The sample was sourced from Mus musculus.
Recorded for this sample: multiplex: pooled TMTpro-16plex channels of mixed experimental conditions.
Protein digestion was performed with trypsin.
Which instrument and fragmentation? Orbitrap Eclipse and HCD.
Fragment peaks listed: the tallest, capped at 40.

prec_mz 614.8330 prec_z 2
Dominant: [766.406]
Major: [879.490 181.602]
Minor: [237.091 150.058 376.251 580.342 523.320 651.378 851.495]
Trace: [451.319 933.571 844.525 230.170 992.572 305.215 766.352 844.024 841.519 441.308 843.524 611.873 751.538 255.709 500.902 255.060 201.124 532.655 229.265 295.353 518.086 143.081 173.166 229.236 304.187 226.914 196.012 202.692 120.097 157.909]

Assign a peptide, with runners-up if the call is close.
- [+304.2071]-AFGADLISM 0.99

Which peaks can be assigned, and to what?
150.058 -> y1; 237.091 -> y2; 376.251 -> b1; 523.320 -> b2; 580.342 -> b3; 651.378 -> b4; 766.406 -> b5; 879.490 -> b6; 992.572 -> b7; 851.495 -> a6; 201.124 -> internal IS; 305.215 -> tag ion

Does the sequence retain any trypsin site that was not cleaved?
No missed cleavages.